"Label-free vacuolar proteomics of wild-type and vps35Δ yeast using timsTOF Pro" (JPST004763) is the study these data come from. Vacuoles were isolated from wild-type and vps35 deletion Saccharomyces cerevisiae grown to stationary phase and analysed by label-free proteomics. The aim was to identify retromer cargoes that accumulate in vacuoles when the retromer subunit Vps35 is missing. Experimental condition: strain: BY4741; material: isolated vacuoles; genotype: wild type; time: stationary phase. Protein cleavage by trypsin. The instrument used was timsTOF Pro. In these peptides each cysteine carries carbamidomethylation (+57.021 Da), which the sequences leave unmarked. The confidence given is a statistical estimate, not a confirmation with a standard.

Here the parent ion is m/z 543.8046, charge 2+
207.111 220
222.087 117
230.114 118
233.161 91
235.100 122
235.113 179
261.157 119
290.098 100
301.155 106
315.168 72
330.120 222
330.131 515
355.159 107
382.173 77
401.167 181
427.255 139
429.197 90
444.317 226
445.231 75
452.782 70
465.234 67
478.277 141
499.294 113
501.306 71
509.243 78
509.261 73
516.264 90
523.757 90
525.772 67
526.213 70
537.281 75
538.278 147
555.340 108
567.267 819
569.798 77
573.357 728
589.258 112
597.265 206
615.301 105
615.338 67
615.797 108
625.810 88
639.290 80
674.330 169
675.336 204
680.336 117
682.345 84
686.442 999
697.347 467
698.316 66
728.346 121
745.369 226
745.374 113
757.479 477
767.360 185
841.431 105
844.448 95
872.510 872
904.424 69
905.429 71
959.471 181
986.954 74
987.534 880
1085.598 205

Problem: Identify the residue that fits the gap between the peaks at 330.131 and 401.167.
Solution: Gap of 71.036 observed, consistent with residue mass 71.037 for alanine (A).

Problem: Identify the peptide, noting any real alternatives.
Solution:
1) VDDAIELALK (0.99)

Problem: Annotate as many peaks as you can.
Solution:
y4 444.317
y5 573.357
y6 686.442
y7 757.479
y8 872.510
y9 987.534
b3 330.131
b4 401.167
internal-AIEL 427.255
internal-DAIE 429.197